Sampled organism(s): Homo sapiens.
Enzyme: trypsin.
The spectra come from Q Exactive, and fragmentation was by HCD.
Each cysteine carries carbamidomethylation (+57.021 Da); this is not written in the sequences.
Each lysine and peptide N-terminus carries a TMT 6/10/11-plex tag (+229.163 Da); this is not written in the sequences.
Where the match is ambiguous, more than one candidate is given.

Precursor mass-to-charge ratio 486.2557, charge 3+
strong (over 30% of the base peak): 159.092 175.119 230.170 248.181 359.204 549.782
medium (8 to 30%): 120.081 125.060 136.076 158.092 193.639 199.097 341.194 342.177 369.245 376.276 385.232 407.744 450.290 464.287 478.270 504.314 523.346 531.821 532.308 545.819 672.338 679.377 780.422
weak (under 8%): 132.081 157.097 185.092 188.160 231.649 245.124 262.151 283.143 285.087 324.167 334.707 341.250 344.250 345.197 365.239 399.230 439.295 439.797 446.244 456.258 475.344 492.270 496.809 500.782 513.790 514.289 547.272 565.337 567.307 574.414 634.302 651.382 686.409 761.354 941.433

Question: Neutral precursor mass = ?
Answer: 1455.745 Da, obtained as 3 × (m/z − 1.00728).

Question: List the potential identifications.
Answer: RYFTWDPSR, probability 99%

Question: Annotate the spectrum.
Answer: 175.119 y1, 262.151 y2, 359.204 y3, 761.354 y6, 193.639 b1^2, 399.230 b4^2, 492.270 b5^2, 549.782 b6^2, 158.092 y1-NH3, 245.124 y2-NH3, 341.194 y3-H2O, 342.177 y3-NH3, 532.308 b2-NH3, 679.377 b3-NH3, 780.422 b4-NH3, 157.097 PS-CO internal, 185.092 PS internal, 120.081 F immonium, 136.076 Y immonium, 159.092 W immonium, 230.170 intact tag